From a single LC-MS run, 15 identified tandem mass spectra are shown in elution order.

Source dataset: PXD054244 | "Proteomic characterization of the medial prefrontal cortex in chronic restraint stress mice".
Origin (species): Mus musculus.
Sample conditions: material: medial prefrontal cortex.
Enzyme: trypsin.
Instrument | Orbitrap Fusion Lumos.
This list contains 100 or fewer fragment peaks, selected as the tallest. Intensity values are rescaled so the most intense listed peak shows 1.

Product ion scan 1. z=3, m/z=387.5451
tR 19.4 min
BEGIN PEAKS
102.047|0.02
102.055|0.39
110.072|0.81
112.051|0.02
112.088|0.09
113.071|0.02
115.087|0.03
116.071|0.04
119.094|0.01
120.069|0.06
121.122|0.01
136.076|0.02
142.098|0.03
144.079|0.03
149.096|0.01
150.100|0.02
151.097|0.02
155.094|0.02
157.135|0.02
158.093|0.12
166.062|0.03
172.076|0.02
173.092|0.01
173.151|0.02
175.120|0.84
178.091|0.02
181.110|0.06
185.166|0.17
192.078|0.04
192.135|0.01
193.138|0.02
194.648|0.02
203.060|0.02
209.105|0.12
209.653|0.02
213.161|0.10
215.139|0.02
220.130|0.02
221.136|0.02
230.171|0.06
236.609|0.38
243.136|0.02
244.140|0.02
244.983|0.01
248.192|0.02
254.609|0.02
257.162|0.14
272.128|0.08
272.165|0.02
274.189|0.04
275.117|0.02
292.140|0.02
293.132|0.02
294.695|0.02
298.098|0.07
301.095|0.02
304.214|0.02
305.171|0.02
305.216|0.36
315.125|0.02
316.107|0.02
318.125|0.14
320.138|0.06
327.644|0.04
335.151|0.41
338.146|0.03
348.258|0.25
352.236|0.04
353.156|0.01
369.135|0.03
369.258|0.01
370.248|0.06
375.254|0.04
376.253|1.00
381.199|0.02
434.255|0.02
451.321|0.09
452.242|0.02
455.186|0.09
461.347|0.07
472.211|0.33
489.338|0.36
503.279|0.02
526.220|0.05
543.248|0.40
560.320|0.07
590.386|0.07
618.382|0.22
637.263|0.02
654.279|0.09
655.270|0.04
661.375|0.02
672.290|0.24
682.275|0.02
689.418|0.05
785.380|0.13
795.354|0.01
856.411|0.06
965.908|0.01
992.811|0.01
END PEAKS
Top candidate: [+304.2071]-ALEAHC[+57.0215]R
P(correct): 0.99
Fragment assignments: imm. E = 102.055, imm. H = 110.072, imm. R-NH3 = 112.088, y(1)-NH3 = 158.093, y(1) = 175.120, int(AH-CO) = 181.110, int(AH) = 209.105, int(LE-CO) = 215.139, y(3)(2+) = 236.609, int(LE) = 243.136, y(4)(2+) = 272.128, int(HC[+57.0215]) = 298.098, cleaved tag = 305.216, y(2)-NH3 = 318.125, int(EAH-H2O) = 320.138, y(5)-H2O(2+) = 327.644, y(2) = 335.151, int(EAH) = 338.146, a(1) = 348.258, int(AHC[+57.0215]) = 369.135, b(1) = 376.253, y(3)-NH3 = 455.186, a(2) = 461.347, y(3) = 472.211, b(2) = 489.338, y(4)-NH3 = 526.220, y(4) = 543.248, a(3) = 590.386, b(3) = 618.382, y(5)-H2O = 654.279, y(5)-NH3 = 655.270, y(5) = 672.290, b(4) = 689.418, y(6) = 785.380

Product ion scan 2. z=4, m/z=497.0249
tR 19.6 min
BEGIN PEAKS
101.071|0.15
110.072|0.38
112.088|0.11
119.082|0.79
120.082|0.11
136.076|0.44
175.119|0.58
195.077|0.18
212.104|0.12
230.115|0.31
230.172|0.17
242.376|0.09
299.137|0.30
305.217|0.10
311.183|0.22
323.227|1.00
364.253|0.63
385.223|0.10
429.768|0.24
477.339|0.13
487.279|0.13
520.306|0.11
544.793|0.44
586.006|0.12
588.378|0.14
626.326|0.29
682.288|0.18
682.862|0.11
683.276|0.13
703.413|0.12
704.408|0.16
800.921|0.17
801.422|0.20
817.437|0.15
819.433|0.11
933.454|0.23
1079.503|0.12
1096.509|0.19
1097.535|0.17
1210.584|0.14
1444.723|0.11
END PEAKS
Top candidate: [+304.2071]-TQSIYDDK[+304.2071]NHR
P(correct): 0.99
Fragment assignments: imm. Q = 101.071, imm. H = 110.072, imm. R-NH3 = 112.088, imm. Y = 136.076, y(1) = 175.119, cleaved tag = 305.217, y(4)(2+) = 429.768, y(5)(2+) = 487.279, y(6)(2+) = 544.793, y(7)(2+) = 626.326, y(8)(2+) = 682.862

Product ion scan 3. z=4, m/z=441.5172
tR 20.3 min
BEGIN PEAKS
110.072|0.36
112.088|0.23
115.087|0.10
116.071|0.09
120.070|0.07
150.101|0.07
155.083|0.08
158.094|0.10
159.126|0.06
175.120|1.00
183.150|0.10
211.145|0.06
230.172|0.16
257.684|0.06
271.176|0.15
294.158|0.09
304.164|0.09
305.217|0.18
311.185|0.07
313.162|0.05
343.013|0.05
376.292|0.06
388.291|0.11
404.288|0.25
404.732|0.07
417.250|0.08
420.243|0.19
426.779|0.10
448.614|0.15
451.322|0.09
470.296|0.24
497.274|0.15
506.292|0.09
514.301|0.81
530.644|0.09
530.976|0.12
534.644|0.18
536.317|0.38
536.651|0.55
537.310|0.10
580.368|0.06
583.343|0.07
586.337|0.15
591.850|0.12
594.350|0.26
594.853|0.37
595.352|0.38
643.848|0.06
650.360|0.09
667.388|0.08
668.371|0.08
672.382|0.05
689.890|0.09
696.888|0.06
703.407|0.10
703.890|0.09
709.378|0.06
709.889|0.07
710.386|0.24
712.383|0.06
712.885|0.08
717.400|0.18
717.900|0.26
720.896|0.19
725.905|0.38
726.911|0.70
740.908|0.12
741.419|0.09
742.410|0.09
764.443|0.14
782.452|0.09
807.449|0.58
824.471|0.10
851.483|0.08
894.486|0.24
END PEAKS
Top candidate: [+304.2071]-DK[+304.2071]SPGRPLER
P(correct): 0.99
Fragment assignments: imm. R-NH3 = 112.088, y(1)-NH3 = 158.094, y(1) = 175.120, y(2) = 304.164, cleaved tag = 305.217, int(PGR) = 311.185, y(3) = 417.250, b(1) = 420.243, b(2)(2+) = 426.779, y(9)(3+) = 448.614, b(3)(2+) = 470.296, y(4)-NH3 = 497.274, y(4) = 514.301, y(7)-NH3 = 807.449, y(7) = 824.471, y(8)-NH3 = 894.486

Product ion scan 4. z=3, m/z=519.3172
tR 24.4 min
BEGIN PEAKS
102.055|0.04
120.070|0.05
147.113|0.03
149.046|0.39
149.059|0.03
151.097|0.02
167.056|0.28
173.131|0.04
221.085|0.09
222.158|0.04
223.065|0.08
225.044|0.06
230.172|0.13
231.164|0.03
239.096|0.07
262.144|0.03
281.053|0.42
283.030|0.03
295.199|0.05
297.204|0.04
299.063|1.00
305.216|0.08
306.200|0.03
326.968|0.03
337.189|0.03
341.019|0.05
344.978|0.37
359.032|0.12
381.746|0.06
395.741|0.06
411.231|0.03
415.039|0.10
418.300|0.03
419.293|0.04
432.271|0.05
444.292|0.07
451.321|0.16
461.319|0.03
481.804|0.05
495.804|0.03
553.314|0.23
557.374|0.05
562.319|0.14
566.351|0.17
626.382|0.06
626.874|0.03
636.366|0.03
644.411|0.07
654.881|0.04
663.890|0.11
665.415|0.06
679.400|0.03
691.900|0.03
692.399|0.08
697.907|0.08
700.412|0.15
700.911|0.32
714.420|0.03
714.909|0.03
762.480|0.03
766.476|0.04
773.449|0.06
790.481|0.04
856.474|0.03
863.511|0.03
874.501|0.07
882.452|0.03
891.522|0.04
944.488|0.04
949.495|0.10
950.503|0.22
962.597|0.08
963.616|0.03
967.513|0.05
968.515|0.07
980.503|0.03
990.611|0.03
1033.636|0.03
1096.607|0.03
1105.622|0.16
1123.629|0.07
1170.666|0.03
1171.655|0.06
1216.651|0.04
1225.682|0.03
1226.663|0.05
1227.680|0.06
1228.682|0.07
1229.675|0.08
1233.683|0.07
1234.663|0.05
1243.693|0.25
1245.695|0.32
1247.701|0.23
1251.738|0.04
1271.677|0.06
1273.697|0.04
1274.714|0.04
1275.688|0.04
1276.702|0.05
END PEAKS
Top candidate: [+304.2071]-RLSETVDK[+304.2071]
P(correct): 0.90
Fragment assignments: imm. E = 102.055, b(1)(2+) = 231.164, cleaved tag = 305.216, b(4)(2+) = 395.741, y(1) = 451.321, b(1) = 461.319, b(6)(2+) = 495.804, b(7)(2+) = 553.314, b(2)-NH3 = 557.374, y(2) = 566.351, b(3)-NH3 = 644.411, y(3) = 665.415, a(4) = 762.480, y(4) = 766.476, b(4)-NH3 = 773.449, b(4) = 790.481, b(5)-NH3 = 874.501, b(5) = 891.522, a(6) = 962.597, b(6) = 990.611, b(7) = 1105.622

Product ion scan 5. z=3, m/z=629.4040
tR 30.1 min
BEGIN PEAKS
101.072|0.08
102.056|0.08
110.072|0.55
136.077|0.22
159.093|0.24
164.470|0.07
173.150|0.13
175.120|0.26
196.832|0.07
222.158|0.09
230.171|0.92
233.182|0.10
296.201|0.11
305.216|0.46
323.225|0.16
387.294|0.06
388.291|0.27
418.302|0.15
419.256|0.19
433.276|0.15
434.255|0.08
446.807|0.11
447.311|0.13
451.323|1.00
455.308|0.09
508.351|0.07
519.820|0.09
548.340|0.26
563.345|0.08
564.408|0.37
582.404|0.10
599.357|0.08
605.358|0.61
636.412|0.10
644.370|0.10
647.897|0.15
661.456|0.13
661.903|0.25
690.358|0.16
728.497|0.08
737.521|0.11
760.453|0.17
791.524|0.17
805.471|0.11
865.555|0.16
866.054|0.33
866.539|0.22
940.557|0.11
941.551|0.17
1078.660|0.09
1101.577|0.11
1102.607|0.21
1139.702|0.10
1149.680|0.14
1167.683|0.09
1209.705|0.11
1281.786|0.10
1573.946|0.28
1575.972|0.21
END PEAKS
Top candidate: [+304.2071]-K[+304.2071]ATADNLIK[+304.2071]
P(correct): 0.99
Fragment assignments: cleaved tag = 305.216, y(1) = 451.323, b(3)(2+) = 455.308, b(5)(2+) = 548.340, y(2) = 564.408, b(6)(2+) = 605.358, b(7)(2+) = 661.903, b(1) = 737.521, y(4) = 791.524, y(7) = 1078.660, y(8) = 1149.680, b(6) = 1209.705

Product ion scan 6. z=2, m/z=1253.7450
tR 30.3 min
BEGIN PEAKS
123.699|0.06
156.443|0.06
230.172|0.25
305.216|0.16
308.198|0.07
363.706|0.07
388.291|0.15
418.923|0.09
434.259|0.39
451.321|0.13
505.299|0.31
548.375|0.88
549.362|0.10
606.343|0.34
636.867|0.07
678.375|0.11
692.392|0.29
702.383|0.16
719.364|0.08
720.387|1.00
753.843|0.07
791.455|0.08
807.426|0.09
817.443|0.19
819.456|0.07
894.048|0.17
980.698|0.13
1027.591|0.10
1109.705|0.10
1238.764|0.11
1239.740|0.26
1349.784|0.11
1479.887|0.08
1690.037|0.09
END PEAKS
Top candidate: [+304.2071]-EATNPPIIQEEK[+304.2071]PK[+304.2071]
P(correct): 0.99
Fragment assignments: cleaved tag = 305.216, int(PPI) = 308.198, b(1) = 434.259, y(1) = 451.321, b(2) = 505.299, y(2) = 548.375, b(3) = 606.343, a(4) = 692.392, b(4)-H2O = 702.383, b(4) = 720.387, b(5) = 817.443, int(QEEK[+304.2071]) = 819.456, y(10)(2+) = 894.048, b(7) = 1027.591, y(4) = 1109.705, y(5) = 1238.764, y(6)-NH3 = 1349.784, y(7) = 1479.887, y(9) = 1690.037

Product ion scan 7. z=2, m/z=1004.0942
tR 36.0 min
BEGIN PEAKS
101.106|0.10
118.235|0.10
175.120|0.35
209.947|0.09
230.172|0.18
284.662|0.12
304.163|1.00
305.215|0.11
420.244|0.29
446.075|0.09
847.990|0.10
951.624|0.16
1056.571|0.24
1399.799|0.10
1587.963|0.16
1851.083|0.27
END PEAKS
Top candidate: [+304.2071]-DVK[+304.2071]PSNILLDER
P(correct): 0.90
Fragment assignments: y(1) = 175.120, y(2) = 304.163, cleaved tag = 305.215, b(1) = 420.244, b(3) = 951.624, y(9) = 1056.571, y(11) = 1587.963

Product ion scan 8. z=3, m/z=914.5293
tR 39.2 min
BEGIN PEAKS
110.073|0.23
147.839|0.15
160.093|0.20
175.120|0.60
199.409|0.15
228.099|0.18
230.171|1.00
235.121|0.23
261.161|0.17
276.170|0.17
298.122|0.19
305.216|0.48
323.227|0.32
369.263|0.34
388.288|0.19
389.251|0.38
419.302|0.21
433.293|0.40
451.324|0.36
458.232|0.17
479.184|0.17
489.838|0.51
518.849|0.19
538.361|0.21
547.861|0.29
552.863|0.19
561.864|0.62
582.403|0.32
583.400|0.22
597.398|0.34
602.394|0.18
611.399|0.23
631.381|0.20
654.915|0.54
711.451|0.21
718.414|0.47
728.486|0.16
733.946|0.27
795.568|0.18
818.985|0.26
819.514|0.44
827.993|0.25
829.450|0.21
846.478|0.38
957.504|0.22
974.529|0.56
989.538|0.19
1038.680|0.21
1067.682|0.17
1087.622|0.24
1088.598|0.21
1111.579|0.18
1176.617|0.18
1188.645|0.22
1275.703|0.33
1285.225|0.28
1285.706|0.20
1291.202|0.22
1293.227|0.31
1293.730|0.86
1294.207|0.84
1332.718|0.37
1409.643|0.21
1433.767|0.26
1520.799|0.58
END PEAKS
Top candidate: [+304.2071]-K[+304.2071]QLGSVSTGSTLQQSLELTR
P(correct): 0.99
Fragment assignments: y(1) = 175.120, y(2) = 276.170, cleaved tag = 305.216, b(1)(2+) = 369.263, y(3) = 389.251, b(2)(2+) = 433.293, b(3)(2+) = 489.838, b(5)-H2O(2+) = 552.863, b(5)(2+) = 561.864, b(6)-H2O(2+) = 602.394, b(6)(2+) = 611.399, y(5) = 631.381, b(7)(2+) = 654.915, y(6) = 718.414, b(9)(2+) = 733.946, b(11)-H2O(2+) = 818.985, b(11)(2+) = 827.993, y(7)-NH3 = 829.450, y(7) = 846.478, y(8)-NH3 = 957.504, y(8) = 974.529, y(9) = 1087.622, y(10) = 1188.645, y(11) = 1275.703, y(12) = 1332.718, y(13) = 1433.767, y(14) = 1520.799

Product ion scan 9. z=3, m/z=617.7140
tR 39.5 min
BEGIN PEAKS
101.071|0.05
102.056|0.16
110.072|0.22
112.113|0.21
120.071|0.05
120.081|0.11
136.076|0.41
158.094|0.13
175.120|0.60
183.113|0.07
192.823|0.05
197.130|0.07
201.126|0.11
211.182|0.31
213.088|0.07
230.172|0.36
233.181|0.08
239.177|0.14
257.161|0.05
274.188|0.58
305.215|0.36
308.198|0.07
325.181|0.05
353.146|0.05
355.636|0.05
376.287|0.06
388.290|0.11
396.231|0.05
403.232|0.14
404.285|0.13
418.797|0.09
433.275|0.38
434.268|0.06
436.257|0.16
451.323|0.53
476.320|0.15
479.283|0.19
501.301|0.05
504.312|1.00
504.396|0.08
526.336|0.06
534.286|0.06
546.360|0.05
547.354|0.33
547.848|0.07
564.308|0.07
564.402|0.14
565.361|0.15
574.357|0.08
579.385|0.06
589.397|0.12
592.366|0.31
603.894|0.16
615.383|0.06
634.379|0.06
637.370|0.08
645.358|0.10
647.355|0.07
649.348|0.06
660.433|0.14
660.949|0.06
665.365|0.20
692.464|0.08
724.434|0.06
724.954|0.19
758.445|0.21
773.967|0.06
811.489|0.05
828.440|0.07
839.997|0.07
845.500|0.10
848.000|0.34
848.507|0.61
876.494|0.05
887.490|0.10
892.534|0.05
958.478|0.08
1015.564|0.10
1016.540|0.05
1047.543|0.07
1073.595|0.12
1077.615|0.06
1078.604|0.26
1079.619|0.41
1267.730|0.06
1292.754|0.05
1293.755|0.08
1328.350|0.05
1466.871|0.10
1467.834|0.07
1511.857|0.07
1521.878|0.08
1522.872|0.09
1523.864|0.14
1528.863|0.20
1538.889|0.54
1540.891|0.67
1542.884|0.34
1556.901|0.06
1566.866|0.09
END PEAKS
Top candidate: [+304.2071]-VK[+304.2071]QELLEEVR
P(correct): 0.99
Fragment assignments: imm. Q = 101.071, imm. E = 102.056, y(1)-NH3 = 158.094, y(1) = 175.120, y(2)-NH3 = 257.161, y(2) = 274.188, cleaved tag = 305.215, a(1) = 376.287, y(3) = 403.232, b(1) = 404.285, b(2)(2+) = 418.797, b(4)(2+) = 547.354, b(5)(2+) = 603.894, y(5) = 645.358, b(6)(2+) = 660.433, y(9)(2+) = 724.434, b(7)(2+) = 724.954, y(6) = 758.445, y(7) = 887.490

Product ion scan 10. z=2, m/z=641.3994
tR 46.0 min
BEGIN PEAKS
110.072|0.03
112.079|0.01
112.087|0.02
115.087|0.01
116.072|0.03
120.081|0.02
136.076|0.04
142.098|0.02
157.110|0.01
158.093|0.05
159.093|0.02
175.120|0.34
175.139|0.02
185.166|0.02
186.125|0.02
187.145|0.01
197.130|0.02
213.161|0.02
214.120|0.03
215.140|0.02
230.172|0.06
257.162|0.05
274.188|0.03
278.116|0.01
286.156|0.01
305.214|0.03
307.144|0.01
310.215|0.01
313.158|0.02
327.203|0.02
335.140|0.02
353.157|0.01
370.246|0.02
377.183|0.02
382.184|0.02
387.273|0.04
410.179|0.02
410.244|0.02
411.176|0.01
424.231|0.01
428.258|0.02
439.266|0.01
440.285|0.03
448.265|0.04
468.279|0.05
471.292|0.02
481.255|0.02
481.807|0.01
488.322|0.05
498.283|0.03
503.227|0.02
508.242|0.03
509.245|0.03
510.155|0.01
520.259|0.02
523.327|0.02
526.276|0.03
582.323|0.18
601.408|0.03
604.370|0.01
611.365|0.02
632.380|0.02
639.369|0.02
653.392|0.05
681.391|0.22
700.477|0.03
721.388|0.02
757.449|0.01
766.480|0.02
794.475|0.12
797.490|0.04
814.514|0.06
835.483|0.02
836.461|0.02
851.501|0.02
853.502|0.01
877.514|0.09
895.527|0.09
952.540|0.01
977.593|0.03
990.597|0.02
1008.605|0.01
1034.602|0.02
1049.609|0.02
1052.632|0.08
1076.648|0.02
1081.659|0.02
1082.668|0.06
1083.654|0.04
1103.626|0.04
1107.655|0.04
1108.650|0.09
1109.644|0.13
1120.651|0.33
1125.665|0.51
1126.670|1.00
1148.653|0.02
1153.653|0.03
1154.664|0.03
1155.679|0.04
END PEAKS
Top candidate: [+304.2071]-YNVLTLVR
P(correct): 0.99
Fragment assignments: imm. R-NH3 = 112.087, imm. Y = 136.076, y(1)-H2O = 157.110, y(1)-NH3 = 158.093, y(1) = 175.120, y(2)-NH3 = 257.162, y(2) = 274.188, cleaved tag = 305.214, int(NVL) = 327.203, y(3)-NH3 = 370.246, y(3) = 387.273, a(1) = 440.285, b(1) = 468.279, y(4)-NH3 = 471.292, y(4) = 488.322, b(2) = 582.323, y(5) = 601.408, a(3) = 653.392, b(3) = 681.391, y(6) = 700.477, a(4) = 766.480, b(4) = 794.475, y(7)-NH3 = 797.490, y(7) = 814.514, b(5)-H2O = 877.514, b(5) = 895.527, b(6)-H2O = 990.597, b(6) = 1008.605

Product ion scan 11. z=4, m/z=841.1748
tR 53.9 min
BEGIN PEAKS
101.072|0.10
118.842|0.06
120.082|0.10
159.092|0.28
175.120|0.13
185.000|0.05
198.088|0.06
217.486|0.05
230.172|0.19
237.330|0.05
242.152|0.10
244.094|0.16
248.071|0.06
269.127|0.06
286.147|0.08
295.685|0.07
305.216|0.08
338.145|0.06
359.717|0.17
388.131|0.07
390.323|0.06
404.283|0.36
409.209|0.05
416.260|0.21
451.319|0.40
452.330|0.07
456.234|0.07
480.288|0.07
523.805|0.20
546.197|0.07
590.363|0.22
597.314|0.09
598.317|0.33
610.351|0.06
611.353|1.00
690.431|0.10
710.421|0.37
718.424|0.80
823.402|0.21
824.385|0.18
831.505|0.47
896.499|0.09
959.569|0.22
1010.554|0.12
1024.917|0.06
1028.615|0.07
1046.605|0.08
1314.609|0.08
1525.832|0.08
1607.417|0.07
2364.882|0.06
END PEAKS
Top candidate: [+304.2071]-VWQIQSC[+57.0215]SALTGEGVQDGMNWVC[+57.0215]K[+304.2071]
P(correct): 0.90
Fragment assignments: imm. Q = 101.072, imm. W = 159.092, int(QI) = 242.152, int(QD) = 244.094, int(SC[+57.0215]) = 248.071, cleaved tag = 305.216, b(1) = 404.283, y(1) = 451.319, b(2) = 590.363, y(2) = 611.353, a(3) = 690.431, y(3) = 710.421, b(3) = 718.424, b(4) = 831.505, y(4) = 896.499, b(5) = 959.569, y(5) = 1010.554, b(6) = 1046.605

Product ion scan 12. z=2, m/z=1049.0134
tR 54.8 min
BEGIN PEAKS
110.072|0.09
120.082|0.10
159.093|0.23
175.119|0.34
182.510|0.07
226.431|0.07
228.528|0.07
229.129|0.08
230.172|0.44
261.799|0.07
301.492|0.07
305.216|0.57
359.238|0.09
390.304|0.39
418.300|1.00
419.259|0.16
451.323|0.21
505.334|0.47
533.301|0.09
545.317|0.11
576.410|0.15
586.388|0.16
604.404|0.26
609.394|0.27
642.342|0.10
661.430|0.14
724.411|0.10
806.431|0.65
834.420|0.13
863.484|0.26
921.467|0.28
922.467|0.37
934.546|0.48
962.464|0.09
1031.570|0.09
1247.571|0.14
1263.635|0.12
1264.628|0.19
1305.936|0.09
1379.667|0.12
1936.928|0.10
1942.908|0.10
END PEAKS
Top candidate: [+304.2071]-NNWDQVDDFNWLAR
P(correct): 0.99
Fragment assignments: imm. F = 120.082, imm. W = 159.093, y(1) = 175.119, y(2)-NH3 = 229.129, cleaved tag = 305.216, y(3) = 359.238, b(1) = 419.259, b(2) = 533.301, y(4) = 545.317, y(5)-NH3 = 642.342, y(6) = 806.431, b(4) = 834.420, y(7) = 921.467, b(5) = 962.464, y(10) = 1263.635, y(10) M+1 = 1264.628

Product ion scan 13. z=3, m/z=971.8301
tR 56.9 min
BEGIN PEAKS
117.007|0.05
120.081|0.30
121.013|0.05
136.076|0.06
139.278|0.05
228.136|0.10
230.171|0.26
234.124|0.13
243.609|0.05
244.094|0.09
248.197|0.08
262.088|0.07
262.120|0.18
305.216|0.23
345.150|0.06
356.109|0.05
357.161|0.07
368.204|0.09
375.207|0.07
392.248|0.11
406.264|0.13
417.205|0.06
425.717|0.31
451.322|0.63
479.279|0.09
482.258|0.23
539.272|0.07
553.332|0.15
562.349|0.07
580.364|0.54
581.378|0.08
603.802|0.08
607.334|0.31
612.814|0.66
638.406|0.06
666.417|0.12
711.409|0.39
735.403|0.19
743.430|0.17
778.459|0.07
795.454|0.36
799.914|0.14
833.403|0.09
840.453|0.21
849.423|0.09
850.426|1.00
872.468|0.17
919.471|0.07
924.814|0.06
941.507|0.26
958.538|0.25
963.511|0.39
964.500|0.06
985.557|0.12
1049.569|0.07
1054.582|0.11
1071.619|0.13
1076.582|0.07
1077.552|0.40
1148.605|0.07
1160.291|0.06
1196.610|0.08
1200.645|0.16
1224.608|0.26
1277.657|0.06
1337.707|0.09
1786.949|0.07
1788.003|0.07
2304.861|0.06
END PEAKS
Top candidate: [+304.2071]-SSQQDINFINFTC[+57.0215]LTEMEK[+304.2071]
P(correct): 0.99
Fragment assignments: imm. F = 120.081, int(IN) = 228.136, int(NF-CO) = 234.124, int(QD) = 244.094, int(TC[+57.0215]) = 262.088, int(NF) = 262.120, cleaved tag = 305.216, int(INF) = 375.207, b(1) = 392.248, y(1) = 451.322, b(2) = 479.279, y(2)-H2O = 562.349, y(2) = 580.364, b(3) = 607.334, y(3) = 711.409, b(4) = 735.403, b(5)-NH3 = 833.403, y(4) = 840.453, b(5) = 850.426, b(6) = 963.511, y(6) = 1054.582, b(7) = 1077.552, y(7)-H2O = 1196.610, b(9) = 1337.707
Apparently also in the isolation window: [+304.2071]-TFLEYLEYEK[+304.2071] (2+, m/z 972.04): b(2) = 553.332, b(3) = 666.417, y(3) = 743.430, y(4) = 872.468, y(5) = 985.557, b(7) = 1200.645, y(7) = 1277.657

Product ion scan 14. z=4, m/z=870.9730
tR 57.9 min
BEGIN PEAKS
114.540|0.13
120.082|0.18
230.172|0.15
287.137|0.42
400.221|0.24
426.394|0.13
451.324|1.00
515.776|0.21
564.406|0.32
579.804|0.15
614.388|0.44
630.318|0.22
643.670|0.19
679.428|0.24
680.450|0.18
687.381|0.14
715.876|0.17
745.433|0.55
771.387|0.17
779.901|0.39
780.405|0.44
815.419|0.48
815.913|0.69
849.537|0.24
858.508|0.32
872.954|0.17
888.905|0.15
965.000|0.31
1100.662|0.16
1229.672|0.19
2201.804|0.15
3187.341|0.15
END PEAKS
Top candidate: [+304.2071]-SISHYHETLGEALQGVELEFSGLDIK[+304.2071]
P(correct): 0.90
Fragment assignments: imm. F = 120.082, y(1) = 451.324, y(2) = 564.406, b(7)(2+) = 579.804, b(8)(2+) = 630.318, y(3) = 679.428, b(11)(2+) = 779.901, b(11)(2+) M+1 = 780.405, b(12)(2+) = 815.419, y(5) = 849.537

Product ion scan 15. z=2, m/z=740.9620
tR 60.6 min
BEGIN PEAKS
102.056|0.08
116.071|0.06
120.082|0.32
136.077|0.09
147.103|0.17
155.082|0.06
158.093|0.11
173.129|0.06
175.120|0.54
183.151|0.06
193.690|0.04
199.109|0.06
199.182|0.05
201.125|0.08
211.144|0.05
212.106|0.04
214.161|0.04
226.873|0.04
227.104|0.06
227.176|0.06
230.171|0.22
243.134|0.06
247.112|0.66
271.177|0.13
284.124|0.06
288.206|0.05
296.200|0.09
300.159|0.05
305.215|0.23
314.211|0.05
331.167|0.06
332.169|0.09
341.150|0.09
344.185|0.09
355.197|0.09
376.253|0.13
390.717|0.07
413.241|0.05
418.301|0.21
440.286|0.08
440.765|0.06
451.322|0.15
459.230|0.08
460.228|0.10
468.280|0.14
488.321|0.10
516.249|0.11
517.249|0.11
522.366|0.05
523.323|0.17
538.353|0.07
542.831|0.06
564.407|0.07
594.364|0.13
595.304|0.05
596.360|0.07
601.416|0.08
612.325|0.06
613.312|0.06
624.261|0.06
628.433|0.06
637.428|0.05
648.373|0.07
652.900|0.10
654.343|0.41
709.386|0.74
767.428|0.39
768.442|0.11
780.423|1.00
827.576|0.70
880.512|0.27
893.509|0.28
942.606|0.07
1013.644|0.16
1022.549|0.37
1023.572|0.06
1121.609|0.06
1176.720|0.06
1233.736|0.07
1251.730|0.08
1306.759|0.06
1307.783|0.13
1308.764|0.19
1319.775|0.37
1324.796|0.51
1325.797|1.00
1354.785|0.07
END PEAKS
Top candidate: [+304.2071]-YADIILSLLR
P(correct): 0.99
Fragment assignments: imm. Y = 136.077, y(1)-NH3 = 158.093, y(1) = 175.120, y(2)-NH3 = 271.177, y(2) = 288.206, int(ILS-H2O) = 296.200, int(ADI) = 300.159, cleaved tag = 305.215, int(ILS) = 314.211, int(ADII) = 413.241, a(1) = 440.286, b(1) = 468.280, y(4) = 488.321, b(3) = 654.343, b(4) = 767.428, y(7) = 827.576, b(5) = 880.512, y(8) = 942.606, y(9) = 1013.644